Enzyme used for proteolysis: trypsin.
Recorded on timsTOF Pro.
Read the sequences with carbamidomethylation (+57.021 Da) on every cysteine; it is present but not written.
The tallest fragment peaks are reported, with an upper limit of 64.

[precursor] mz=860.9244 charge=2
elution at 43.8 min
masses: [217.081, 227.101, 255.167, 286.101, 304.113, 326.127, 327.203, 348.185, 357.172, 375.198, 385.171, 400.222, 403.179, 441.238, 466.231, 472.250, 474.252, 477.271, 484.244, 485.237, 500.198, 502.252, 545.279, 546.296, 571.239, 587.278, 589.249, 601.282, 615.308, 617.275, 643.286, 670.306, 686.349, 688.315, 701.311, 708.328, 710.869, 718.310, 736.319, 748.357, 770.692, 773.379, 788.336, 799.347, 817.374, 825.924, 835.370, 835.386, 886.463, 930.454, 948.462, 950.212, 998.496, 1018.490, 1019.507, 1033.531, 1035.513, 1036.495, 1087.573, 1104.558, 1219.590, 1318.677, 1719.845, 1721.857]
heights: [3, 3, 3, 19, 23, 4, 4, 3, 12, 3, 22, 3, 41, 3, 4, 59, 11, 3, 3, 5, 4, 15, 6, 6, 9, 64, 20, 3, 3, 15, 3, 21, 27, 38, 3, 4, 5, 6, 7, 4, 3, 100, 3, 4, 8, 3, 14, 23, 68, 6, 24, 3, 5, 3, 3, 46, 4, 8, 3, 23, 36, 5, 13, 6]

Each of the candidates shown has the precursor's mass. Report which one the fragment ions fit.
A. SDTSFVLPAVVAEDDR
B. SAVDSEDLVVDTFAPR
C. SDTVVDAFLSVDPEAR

Select C (SDTVVDAFLSVDPEAR). A count of matched b and y ions gives 1 for A, 1 for B and 18 for C.

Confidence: high
Peaks accounted for: 375.198 (y3 +EAR); 472.250 (y4 +P); 587.278 (y5 +D); 686.349 (y6 +V); 773.379 (y7 +S); 886.463 (y8 +L); 1033.531 (y9 +F); 1104.558 (y10 +A); 1219.590 (y11 +D); 1318.677 (y12 +V); 304.113 (b3 +SDT); 403.179 (b4 +V); 502.252 (b5 +V); 617.275 (b6 +D); 688.315 (b7 +A); 835.386 (b8 +F); 948.462 (b9 +L); 1035.513 (b10 +S); 286.101 (b3-18); 385.171 (b4-18); 484.244 (b5-18); 670.306 (b7-18); 817.374 (b8-18); 930.454 (b9-18); 217.081 (int. DT); 227.101 (int. PE)